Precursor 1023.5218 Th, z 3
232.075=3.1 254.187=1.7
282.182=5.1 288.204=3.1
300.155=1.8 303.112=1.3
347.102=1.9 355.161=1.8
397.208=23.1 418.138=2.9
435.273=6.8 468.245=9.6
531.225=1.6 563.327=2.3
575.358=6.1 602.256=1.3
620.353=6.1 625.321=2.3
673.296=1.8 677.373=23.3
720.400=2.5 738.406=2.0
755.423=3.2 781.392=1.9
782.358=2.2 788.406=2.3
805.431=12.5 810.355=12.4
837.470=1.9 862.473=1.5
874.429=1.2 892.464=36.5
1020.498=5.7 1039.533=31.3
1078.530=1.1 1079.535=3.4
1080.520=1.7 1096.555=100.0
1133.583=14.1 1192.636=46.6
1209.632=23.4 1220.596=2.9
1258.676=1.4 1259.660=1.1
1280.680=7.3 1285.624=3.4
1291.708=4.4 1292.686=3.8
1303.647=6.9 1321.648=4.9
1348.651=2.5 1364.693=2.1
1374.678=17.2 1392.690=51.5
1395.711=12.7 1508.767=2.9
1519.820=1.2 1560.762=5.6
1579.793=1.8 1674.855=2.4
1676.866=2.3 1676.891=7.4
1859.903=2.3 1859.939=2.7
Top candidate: AC[Carbamidomethyl]ADIAAHPILSTAPAIDALGFSQGGQFLR
Confidence in the match: confident
PTMs: carbamidomethylation on C2
Elemental formula: C136H214N38O41S
Theoretical neutral mass: 3067.5549 Da
Intensity explained: 82%
From protein: Palmitoyl-protein thioesterase 1 (SMACR_06304, A0A8S8ZCV6)
Protein positions: 101-130
Identified fragments: y2+ (288.204) | y3+ (435.273) | y4+ (563.327) | y5+ (620.353) | y6+ (677.373) | y7+ (805.431) | y8+ (892.464) | y9+ (1039.533) | y10+ (1096.555) | y11+ (1209.632) | y12+ (1280.680) | y13+ (1395.711) | y14+ (1508.767) | y15+ (1579.793) | y16+ (1676.866) | b2+ (232.075) | b3+ (303.112) | b4+ (418.138) | b5+ (531.225) | b6+ (602.256) | b7+ (673.296) | b8+ (810.355) | b10+ (1020.498) | b11+ (1133.583) | b12+ (1220.596) | b13+ (1321.648) | b14+ (1392.690) | b16+ (1560.762) | b19+ (1859.939) | y7-NH3+ (788.406) | y10-H2O+ (1078.530) | y10-NH3+ (1079.535) | b13-H2O+ (1303.647) | b14-H2O+ (1374.678) | a8+ (782.358) | a14+ (1364.693) | int PAI (282.182) | int ADI (300.155) | int C[Carbamidomethyl]AD (347.102) | int PAID (397.208) | int PAIDA (468.245)

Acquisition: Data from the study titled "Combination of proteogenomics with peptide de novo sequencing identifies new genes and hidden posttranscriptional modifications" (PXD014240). The material is from Sordaria macrospora. The proteins were cleaved with trypsin.